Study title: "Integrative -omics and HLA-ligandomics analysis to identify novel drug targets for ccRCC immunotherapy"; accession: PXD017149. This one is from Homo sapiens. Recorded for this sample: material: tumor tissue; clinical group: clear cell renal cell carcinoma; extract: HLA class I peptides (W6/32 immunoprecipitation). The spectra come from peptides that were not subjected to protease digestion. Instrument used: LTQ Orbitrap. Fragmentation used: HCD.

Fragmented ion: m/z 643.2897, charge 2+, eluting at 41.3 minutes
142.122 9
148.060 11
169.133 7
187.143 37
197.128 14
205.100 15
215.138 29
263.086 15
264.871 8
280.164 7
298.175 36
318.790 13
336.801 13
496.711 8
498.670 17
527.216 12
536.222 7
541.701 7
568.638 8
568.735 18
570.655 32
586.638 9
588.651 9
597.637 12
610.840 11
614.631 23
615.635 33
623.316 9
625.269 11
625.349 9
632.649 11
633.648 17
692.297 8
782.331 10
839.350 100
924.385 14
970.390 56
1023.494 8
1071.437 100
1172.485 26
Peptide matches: {"LTTMGDRFTDE": "very high"}
Modified residues: none
Molecular formula: C53H84N14O21S
Mass error: -0.6 ppm
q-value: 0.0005
Observed mass: 1284.565 Da
Annotation: y1 (148.060) | a2 (187.143) | b2-H2O (197.128) | b2 (215.138) | y2 (263.086) | b3-H2O (298.175) | y9-H2O(2+) (527.216) | y9(2+) (536.222) | y6 (782.331) | y7 (839.350) | y8 (970.390) | b9 (1023.494) | y9 (1071.437) | y10 (1172.485)